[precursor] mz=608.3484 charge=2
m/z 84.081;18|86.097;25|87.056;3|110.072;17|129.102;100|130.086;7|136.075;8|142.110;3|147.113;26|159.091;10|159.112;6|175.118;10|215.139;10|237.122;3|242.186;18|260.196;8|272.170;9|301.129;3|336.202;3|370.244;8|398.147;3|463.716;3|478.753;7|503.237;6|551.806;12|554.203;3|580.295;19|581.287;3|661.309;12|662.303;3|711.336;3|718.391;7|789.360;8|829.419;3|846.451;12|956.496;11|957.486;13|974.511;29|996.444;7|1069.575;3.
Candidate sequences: {"LKQQNC(cam)LAIK": 0.99}
Mods: carbamidomethylation on C6
Elemental formula: C52H94N16O15S
Matched intensity: 67%
Bonds covered: 6 of 9
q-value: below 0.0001
Protein: Phosphoribosylformylglycinamidine synthase (A0A7M7QV66)
Residues: 1237-1246
Species: Nasonia vitripennis
Precursor neutral mass: 1214.682 Da
Order not fixed by the main ion series: N5-A8
Annotated peaks: imm K-NH3 84.081, imm L/I 86.097, imm N 87.056, y1-H2O 129.102, y1-NH3 130.086, y1 147.113, b2 242.186, y2 260.196, b3 370.244, b8^2 478.753, y9^2 551.806, y6 718.391, y7-NH3 829.419, y7 846.451, b8 956.496, y8-NH3 957.486, y8 974.511, b9 1069.575

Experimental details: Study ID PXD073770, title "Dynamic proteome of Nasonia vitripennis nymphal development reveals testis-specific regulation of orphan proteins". The sample is from Nasonia vitripennis. The protease used was trypsin. Instrument: Q Exactive HF.